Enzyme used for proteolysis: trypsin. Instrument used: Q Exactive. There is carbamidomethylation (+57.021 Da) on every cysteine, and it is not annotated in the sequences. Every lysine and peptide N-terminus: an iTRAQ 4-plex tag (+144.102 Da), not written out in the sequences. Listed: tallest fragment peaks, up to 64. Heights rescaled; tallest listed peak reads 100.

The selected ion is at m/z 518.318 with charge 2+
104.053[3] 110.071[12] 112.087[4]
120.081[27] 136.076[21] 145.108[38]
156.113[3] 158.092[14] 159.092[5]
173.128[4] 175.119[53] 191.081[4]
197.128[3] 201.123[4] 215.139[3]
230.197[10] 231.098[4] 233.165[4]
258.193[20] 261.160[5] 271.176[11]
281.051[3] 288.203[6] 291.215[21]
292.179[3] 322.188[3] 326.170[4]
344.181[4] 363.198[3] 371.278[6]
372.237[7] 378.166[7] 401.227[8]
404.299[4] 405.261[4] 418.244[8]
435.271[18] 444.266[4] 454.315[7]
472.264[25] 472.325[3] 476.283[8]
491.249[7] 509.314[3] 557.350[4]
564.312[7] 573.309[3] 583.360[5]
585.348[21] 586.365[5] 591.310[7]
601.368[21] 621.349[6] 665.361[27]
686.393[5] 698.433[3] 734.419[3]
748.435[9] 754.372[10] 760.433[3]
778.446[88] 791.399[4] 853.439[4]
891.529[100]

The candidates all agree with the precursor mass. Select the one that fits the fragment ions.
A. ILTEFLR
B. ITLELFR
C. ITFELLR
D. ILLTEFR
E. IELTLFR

Final answer: A, ILTEFLR. Ion matches (b and y): 11 for A, 8 for B, 5 for C, 6 for D and 6 for E.

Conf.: 99%
Interpreted peaks:
m/z 112.087: Imm-R-17
m/z 120.081: Imm-F
m/z 145.108: cleaved tag
m/z 158.092: y1-17
m/z 175.119: y1
m/z 197.128: int. LT-18
m/z 215.139: int. LT
m/z 230.197: a1
m/z 231.098: int. TE
m/z 233.165: int. FL-28
m/z 258.193: b1
m/z 261.160: int. FL
m/z 271.176: y2-17
m/z 288.203: y2
m/z 326.170: int. LTE-18
m/z 344.181: int. LTE
m/z 371.278: b2
m/z 378.166: int. TEF
m/z 418.244: y3-17
m/z 435.271: y3
m/z 454.315: b3-18
m/z 472.325: b3
m/z 491.249: int. LTEF
m/z 509.314: parent-18^2
m/z 564.312: y4
m/z 583.360: b4-18
m/z 601.368: b4
m/z 665.361: y5
m/z 748.435: b5
m/z 760.433: y6-18
m/z 778.446: y6